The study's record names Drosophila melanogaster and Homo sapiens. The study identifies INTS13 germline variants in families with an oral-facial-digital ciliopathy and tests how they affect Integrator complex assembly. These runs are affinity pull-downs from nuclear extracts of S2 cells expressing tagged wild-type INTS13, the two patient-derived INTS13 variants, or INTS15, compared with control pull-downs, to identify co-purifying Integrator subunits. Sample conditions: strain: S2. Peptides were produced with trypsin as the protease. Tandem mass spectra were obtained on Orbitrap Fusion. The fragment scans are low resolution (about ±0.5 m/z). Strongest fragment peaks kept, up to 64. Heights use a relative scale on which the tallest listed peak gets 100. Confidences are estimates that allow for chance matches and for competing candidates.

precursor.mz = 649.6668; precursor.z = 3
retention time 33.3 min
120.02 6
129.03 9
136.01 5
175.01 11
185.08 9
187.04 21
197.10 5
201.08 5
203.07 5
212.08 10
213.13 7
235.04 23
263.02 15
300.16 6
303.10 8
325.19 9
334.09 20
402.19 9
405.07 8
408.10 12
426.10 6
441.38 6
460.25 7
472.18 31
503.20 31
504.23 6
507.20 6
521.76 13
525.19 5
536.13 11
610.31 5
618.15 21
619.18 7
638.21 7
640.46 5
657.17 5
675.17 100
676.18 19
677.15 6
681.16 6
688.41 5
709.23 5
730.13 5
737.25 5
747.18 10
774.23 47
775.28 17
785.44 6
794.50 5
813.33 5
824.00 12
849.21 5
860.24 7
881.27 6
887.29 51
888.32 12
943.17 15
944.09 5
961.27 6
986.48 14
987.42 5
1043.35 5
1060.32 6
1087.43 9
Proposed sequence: MMAMAPNLTVLVGDTVGAR - almost certain, 99%
Mods: none; Theoretical neutral mass: 1945.9788 Da; Precursor mass error: -0.1 ppm; Cleavages seen: 14 of 18
Peaks accounted for:
y1: 175.01
y3: 303.10
y4: 402.19
y5: 503.20
y6: 618.15
y7: 675.17
y8: 774.23
y10: 986.48
y11: 1087.43
b2: 263.02
b3: 334.09
b5: 536.13
b7: 747.18
b8: 860.24
b9: 961.27
b10: 1060.32
b7-17: 730.13
b9-18^2: 472.18
b10-17: 1043.35
b10-18^2: 521.76
a2: 235.04
b18^2 or y9: 887.29
y5 M+1: 504.23
y6 M+1: 619.18
y7 M+1: 676.18
y8 M+1: 775.28
y10 M+1: 987.42